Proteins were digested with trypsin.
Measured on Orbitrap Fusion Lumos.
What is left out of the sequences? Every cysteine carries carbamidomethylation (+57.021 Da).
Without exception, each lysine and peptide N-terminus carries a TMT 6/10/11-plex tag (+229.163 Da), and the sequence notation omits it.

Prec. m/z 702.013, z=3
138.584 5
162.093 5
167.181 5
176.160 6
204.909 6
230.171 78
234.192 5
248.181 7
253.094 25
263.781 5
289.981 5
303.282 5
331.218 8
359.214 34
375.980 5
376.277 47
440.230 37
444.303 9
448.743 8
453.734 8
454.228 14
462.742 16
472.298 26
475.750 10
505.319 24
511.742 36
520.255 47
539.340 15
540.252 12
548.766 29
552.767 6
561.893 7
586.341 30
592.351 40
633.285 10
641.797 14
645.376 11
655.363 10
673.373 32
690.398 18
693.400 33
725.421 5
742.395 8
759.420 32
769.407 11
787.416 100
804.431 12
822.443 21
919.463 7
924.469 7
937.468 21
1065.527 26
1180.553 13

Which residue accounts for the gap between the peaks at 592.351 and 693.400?
The step is 101.049; threonine (T) has residue mass 101.048 and matches it.

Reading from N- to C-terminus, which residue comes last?
That is lysine (K).

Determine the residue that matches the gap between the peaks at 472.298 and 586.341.
gap=114.043; residue=asparagine (N); residue mass=114.043

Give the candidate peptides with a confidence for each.
ELNSNHDGADETSEK, probability 0.99

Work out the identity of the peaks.
b5 (787.416) | intact tag (230.171) | b7^2+ (520.255) | y1 (376.277) | y3 (592.351) | b7-NH3^2+ (511.742) | b1 (359.214) | y4 (693.400) | b4 (673.373) | a5 (759.420) | b3 (586.341) | b8^2+ (548.766) | b2 (472.298) | y8 (1065.527) | internal HD (253.094) | y2 (505.319) | y5 (822.443) | y6 (937.468) | b6^2+ (462.742) | b10^2+ (641.797) | b6-NH3^2+ (454.228) | y9 (1180.553) | b8-NH3^2+ (540.252) | y5-H2O (804.431) | b5-H2O (769.407) | a4 (645.376) | b10-NH3^2+ (633.285) | b4-H2O (655.363) | a2 (444.303) | a1 (331.218) | b6-H2O^2+ (453.734) | y6-H2O (919.463) | b6 (924.469)

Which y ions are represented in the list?
y1, y2, y3, y4, y5, y6, y8 and y9.

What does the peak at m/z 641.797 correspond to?
m/z 641.797: b10^2+, the first 10 residues (ELNSNHDGAD), charge 2+.